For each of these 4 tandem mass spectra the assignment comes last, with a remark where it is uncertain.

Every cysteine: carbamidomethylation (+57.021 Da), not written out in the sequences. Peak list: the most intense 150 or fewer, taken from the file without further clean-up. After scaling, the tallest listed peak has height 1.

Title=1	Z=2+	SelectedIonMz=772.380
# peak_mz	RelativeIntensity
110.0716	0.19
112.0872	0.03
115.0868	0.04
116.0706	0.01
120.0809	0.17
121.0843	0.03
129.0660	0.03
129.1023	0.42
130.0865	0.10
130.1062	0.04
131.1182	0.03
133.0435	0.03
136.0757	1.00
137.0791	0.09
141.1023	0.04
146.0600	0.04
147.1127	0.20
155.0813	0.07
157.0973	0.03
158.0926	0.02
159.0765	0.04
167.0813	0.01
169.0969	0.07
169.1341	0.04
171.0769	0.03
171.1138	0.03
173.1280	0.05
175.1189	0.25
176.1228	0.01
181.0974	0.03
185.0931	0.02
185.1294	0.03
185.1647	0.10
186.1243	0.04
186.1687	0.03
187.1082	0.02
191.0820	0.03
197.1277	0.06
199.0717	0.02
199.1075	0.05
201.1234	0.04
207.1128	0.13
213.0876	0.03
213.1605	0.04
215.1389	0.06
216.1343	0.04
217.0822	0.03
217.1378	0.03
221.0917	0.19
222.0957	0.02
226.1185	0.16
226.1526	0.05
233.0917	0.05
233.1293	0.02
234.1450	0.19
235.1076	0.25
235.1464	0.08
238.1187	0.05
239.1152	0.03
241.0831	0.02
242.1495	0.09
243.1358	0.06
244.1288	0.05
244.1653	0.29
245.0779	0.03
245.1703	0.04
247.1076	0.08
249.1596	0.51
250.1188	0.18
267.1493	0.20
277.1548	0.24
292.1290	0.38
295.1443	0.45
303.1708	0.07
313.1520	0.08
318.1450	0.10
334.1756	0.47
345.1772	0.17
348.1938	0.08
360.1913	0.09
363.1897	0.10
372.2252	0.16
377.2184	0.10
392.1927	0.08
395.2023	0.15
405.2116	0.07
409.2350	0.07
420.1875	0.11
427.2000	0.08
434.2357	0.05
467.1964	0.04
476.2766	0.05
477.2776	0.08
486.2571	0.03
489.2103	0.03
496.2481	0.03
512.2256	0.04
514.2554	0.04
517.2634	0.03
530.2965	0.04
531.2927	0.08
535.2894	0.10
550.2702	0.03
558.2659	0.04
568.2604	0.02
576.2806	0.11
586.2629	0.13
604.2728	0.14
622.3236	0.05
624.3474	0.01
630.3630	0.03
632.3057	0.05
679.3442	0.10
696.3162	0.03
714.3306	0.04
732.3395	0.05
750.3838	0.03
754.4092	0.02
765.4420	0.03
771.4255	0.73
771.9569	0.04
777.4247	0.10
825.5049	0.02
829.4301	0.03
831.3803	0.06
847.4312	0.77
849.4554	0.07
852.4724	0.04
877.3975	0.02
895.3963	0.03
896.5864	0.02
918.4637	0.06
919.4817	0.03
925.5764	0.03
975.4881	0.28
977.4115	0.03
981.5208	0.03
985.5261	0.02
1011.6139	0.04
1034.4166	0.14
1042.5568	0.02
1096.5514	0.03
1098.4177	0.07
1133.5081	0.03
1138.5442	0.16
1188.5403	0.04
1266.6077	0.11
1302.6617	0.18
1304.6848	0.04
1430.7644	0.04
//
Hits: {"IYGAYGAPAGSYGAPK selected as M+1": "90%"}
PTMs: none
Molecular formula: C72H103N17O21
Calculated mass: 1541.7514 Da
Cleavages seen: 13 of 15
Fragment annotation: 129.1023 (y1-H2O); 130.0865 (y1-NH3); 130.1062 (y1-H2O isotope); 136.0757 (imm. Y); 137.0791 (imm. Y isotope); 147.1127 (y1); 226.1185 (int(GAP)); 226.1526 (y2-H2O); 244.1653 (y2); 245.1703 (y2 isotope); 249.1596 (a2); 277.1548 (b2); 292.1290 (int(YGA)); 313.1520 (int(PAGS)); 334.1756 (b3); 372.2252 (y4); 377.2184 (a4); 405.2116 (b4); 535.2894 (y5); 550.2702 (b5-H2O); 622.3236 (y6); 679.3442 (y7); 750.3838 (y8); 829.4301 (y9-H2O); 847.4312 (y9); 918.4637 (y10); 975.4881 (y11); 1138.5442 (y12); 1266.6077 (y14)

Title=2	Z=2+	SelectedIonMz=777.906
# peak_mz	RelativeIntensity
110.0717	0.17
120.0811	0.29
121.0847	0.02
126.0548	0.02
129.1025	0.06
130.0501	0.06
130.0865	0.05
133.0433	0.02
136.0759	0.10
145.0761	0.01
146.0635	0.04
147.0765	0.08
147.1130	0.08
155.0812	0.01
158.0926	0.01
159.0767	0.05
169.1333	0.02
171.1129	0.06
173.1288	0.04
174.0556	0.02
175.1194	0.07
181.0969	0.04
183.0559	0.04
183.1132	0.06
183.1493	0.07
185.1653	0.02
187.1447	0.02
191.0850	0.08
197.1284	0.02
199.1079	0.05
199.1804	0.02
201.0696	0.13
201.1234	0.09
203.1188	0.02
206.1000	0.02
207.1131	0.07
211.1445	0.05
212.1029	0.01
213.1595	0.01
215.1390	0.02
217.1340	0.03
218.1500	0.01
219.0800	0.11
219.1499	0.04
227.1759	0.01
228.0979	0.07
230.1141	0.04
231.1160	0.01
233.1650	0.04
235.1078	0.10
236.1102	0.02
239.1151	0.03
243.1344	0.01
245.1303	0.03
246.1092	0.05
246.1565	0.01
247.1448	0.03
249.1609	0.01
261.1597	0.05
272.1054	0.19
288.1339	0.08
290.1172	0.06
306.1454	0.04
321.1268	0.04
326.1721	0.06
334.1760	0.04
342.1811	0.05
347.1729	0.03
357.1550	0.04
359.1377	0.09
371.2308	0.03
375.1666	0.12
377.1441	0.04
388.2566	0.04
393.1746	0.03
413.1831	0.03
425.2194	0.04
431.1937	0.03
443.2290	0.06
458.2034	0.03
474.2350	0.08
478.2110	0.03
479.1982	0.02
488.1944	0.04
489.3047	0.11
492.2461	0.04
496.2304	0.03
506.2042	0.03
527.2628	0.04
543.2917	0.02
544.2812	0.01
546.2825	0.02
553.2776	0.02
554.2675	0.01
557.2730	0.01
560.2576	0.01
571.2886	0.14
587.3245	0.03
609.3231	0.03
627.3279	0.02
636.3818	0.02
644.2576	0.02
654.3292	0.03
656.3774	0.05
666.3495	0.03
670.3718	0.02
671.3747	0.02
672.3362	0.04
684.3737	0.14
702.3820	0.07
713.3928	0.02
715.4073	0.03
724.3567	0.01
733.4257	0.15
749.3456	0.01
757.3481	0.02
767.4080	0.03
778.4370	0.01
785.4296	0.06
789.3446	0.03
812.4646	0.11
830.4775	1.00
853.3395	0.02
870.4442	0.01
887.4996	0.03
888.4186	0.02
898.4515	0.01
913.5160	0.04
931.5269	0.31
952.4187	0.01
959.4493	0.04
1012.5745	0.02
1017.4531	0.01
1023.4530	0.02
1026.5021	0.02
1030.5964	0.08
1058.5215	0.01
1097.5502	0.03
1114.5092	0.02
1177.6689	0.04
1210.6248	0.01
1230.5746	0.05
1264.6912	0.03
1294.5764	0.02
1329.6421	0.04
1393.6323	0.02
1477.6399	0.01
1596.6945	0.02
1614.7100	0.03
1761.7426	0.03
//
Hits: {"MSASFVTPPFTQIK selected as M+1": "99%"}
PTMs: none
Molecular formula: C72H112N16O20S
Calculated mass: 1552.7960 Da
Cleavages seen: 10 of 13
Fragment annotation: 120.0811 (imm. F); 121.0847 (imm. F isotope); 129.1025 (y1-H2O); 130.0865 (y1-NH3); 147.1130 (y1); 159.0767 (int(SA)); 171.1129 (int(TP-CO)); 173.1288 (int(VT-CO)); 181.0969 (int(TP-H2O)); 183.1132 (int(VT-H2O)); 191.0850 (a2); 199.1079 (int(TP)); 201.0696 (b2-H2O); 201.1234 (int(VT)); 207.1131 (int(SF-CO)); 212.1029 (int(TQ-H2O)); 217.1340 (int(PF-CO)); 219.0800 (b2); 219.1499 (int(FV-CO)); 228.0979 (int(SAS-H2O)); 230.1141 (int(TQ)); 231.1160 (int(TQ) isotope); 235.1078 (int(SF)); 236.1102 (int(SF) isotope); 245.1303 (int(PF)); 246.1092 (int(SAS)); 247.1448 (int(FV)); 272.1054 (b3-H2O); 288.1339 (int(ASF-H2O)); 290.1172 (b3); 306.1454 (int(ASF)); 334.1760 (int(SFV)); 342.1811 (int(PPF)); 359.1377 (b4-H2O); 371.2308 (y3-NH3); 388.2566 (y3); 393.1746 (int(SASF)); 443.2290 (int(TPPF)); 474.2350 (int(PFTQ)); 489.3047 (y4); 506.2042 (b5-H2O); 571.2886 (int(PPFTQ)); 684.3737 (int(PPFTQI)); 733.4257 (y6); 812.4646 (y7-H2O); 830.4775 (y7); 913.5160 (y8-H2O); 931.5269 (y8); 1030.5964 (y9); 1177.6689 (y10); 1264.6912 (y11)

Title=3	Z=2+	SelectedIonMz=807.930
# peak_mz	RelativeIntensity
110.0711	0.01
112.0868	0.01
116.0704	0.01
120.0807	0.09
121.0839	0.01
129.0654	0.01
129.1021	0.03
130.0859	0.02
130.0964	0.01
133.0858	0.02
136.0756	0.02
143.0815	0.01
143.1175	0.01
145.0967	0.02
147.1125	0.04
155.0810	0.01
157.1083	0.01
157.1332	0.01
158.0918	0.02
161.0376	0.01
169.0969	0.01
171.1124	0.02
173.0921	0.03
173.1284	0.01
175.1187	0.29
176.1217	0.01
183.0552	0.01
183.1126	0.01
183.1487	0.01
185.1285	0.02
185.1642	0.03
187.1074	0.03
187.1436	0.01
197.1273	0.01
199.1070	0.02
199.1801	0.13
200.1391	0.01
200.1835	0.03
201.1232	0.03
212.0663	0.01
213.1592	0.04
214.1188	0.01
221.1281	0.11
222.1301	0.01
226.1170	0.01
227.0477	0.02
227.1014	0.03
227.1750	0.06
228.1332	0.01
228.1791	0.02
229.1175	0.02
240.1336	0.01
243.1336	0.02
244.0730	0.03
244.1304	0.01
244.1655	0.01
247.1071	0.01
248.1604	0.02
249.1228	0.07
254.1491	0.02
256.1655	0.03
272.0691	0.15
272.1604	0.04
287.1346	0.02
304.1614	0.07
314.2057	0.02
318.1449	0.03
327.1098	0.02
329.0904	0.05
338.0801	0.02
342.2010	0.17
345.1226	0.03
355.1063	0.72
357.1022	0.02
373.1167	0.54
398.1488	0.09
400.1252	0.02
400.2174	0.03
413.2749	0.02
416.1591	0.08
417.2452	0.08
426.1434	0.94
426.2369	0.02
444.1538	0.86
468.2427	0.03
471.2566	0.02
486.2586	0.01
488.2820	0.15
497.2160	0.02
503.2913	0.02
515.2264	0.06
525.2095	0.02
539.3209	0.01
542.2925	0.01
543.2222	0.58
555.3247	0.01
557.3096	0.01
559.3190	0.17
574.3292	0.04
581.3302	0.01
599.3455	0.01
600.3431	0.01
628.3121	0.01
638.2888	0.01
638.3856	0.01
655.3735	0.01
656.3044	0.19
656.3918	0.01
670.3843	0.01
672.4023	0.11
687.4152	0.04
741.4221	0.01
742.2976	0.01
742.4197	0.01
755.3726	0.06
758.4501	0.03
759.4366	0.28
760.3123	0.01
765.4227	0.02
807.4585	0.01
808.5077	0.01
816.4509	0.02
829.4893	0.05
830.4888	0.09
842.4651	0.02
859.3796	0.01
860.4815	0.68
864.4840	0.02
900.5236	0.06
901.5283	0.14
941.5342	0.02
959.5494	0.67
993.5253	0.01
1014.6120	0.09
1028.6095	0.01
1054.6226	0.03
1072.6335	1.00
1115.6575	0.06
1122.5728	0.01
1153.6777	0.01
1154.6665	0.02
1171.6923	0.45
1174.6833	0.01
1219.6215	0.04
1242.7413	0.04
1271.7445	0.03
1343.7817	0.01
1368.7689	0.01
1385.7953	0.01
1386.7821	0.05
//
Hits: {"CQ[Ammonia-loss]TAVLVTSLAALER": "75%"}
Fragment annotation: 112.0868 (imm. R-NH3); 143.0815 (int(AA)); 143.1175 (int(AV-CO)); 145.0967 (int(TA-CO)); 155.0810 (int(TA-H2O)); 157.1083 (y1-H2O); 157.1332 (int(LA-CO)); 158.0918 (y1-NH3); 171.1124 (int(AV)); 173.0921 (int(TA)); 173.1284 (int(VT-CO)); 175.1187 (y1); 176.1217 (y1 isotope); 183.1126 (int(VT-H2O)); 185.1285 (int(LA)); 185.1642 (int(VL-CO)); 201.1232 (int(VT)); 213.1592 (int(VL)); 243.1336 (int(LE)); 244.0730 (a2); 254.1491 (int(TAV-H2O)); 256.1655 (int(LAA)); 272.0691 (b2); 272.1604 (int(TAV)); 287.1346 (y2-NH3); 304.1614 (y2); 314.2057 (int(LVT)); 345.1226 (a3); 355.1063 (b3-H2O); 373.1167 (b3); 400.2174 (y3-NH3); 413.2749 (int(VLVT)); 416.1591 (a4); 417.2452 (y3); 426.1434 (b4-H2O); 444.1538 (b4); 471.2566 (y4-NH3); 488.2820 (y4); 515.2264 (a5); 525.2095 (b5-H2O); 542.2925 (y5-NH3); 543.2222 (b5); 559.3190 (y5); 628.3121 (a6); 638.2888 (b6-H2O); 655.3735 (y6-NH3); 656.3044 (b6); 672.4023 (y6); 741.4221 (y7-H2O); 755.3726 (b7); 759.4366 (y7); 842.4651 (y8-H2O); 860.4815 (y8); 941.5342 (y9-H2O); 959.5494 (y9); 1054.6226 (y10-H2O); 1072.6335 (y10); 1154.6665 (y11-NH3); 1171.6923 (y11); 1242.7413 (y12); 1343.7817 (y13)

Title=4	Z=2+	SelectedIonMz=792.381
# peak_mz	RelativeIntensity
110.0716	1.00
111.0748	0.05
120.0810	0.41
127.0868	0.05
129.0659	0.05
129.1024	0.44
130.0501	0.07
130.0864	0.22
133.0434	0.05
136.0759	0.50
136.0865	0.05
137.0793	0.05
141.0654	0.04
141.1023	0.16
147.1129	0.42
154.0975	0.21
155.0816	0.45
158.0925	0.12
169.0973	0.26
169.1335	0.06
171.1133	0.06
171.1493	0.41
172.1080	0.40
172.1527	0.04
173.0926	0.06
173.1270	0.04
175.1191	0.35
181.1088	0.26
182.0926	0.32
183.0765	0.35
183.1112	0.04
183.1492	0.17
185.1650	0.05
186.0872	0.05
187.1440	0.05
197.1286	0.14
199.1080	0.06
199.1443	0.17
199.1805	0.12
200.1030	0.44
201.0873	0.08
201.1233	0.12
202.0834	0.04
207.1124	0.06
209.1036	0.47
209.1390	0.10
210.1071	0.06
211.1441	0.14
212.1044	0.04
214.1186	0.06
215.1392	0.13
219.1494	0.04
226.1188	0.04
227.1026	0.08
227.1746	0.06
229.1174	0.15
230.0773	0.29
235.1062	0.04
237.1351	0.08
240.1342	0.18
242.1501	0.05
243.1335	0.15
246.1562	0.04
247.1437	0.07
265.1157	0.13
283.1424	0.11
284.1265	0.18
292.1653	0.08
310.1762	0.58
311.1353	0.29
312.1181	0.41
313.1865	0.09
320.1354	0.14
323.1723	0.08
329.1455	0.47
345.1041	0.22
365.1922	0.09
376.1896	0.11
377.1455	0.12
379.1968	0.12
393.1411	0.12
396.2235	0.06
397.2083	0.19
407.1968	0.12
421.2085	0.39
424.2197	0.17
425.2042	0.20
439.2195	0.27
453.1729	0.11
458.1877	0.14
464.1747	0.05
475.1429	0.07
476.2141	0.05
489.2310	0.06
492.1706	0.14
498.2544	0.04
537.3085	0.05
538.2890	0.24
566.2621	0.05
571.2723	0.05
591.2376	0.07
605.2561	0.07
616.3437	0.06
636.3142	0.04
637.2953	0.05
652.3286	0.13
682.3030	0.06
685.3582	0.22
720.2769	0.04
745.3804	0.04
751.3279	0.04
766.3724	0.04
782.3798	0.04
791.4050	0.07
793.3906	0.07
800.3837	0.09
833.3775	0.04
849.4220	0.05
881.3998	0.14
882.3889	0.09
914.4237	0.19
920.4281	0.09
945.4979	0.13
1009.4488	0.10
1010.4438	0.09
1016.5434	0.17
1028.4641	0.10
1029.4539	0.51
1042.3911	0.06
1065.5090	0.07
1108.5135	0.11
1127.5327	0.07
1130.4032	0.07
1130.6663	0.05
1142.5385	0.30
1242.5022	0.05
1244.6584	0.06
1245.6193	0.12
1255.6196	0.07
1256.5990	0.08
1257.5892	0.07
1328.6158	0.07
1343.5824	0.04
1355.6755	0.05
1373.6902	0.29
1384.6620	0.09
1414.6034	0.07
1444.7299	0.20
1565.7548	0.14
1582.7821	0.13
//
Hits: {"QAELLDNDFVEYK": "99%"}
PTMs: none
Molecular formula: C71H106N16O25
Calculated mass: 1582.7515 Da
Cleavages seen: 11 of 12
Fragment annotation: 120.0810 (imm. F); 129.1024 (y1-H2O); 130.0864 (y1-NH3); 136.0759 (imm. Y); 137.0793 (imm. Y isotope); 147.1129 (y1); 172.1080 (a2); 173.0926 (int(AE-CO)); 182.0926 (b2-H2O); 183.0765 (b2-NH3); 199.1805 (int(LL-CO)); 200.1030 (b2); 201.0873 (int(AE)); 201.1233 (int(LD-CO)); 202.0834 (int(DN-CO)); 215.1392 (int(EL-CO)); 219.1494 (int(FV-CO)); 227.1746 (int(LL)); 229.1174 (int(LD)); 230.0773 (int(DN)); 243.1335 (int(EL)); 247.1437 (int(FV)); 292.1653 (y2-H2O); 310.1762 (y2); 311.1353 (b3-H2O); 312.1181 (b3-NH3); 329.1455 (b3); 345.1041 (int(DND)); 376.1896 (int(FVE)); 377.1455 (int(NDF)); 421.2085 (y3-H2O); 424.2197 (b4-H2O); 425.2042 (b4-NH3); 439.2195 (y3); 458.1877 (int(LDND)); 476.2141 (int(NDFV)); 492.1706 (int(DNDF)); 537.3085 (b5-H2O); 538.2890 (y4); 652.3286 (b6-H2O); 685.3582 (y5); 766.3724 (b7-H2O); 782.3798 (y6-H2O); 800.3837 (y6); 881.3998 (b8-H2O); 882.3889 (b8-NH3); 914.4237 (y7); 1028.4641 (b9-H2O); 1029.4539 (y8); 1127.5327 (b10-H2O); 1142.5385 (y9); 1255.6196 (y10); 1384.6620 (y11)

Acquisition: The study's record names Spodoptera frugiperda and Trichoplusia ni. Proteins were subjected to digestion with trypsin. These are deconvoluted peaks, so an ion of higher charge, the precursor included, can appear at its 1+ m/z.